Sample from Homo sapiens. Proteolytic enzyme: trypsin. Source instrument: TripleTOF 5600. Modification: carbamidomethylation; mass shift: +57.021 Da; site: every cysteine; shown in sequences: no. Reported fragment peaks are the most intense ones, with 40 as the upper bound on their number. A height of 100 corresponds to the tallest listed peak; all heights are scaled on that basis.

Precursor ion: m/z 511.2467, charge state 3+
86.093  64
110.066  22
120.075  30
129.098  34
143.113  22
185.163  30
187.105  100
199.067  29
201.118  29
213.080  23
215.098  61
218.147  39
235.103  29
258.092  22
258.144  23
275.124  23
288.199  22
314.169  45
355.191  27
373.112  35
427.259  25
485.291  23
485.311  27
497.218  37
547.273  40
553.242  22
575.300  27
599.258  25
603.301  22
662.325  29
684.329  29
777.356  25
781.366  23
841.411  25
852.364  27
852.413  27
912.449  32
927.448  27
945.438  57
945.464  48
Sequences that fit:
  DVVICPDASLEDAK (0.99)
Modified residues: only the fixed ones | Molecular formula: C64H106N16O25S | Monoisotopic mass: 1530.7236 Da | Explained intensity: 46% | Bonds covered: 8 of 13 | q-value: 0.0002 | Protein: Parkinson disease protein 7 (PARK7, Q99497) | Measured neutral mass: 1530.718 Da | Residues whose order the peaks leave open: D1-V2, D7-A8, L10-D12, A13-K14
Ion assignments:
mz,ion
86.09,immonium L/I
187.11,a2
201.12,y2-NH3
215.10,b2
218.15,y2
314.17,b3
373.11,internal-CPD
427.26,b4
553.24,y10++
575.30,y5
662.33,y6
684.33,b6
781.37,b7-H2O
927.45,y9-H2O
945.46,y9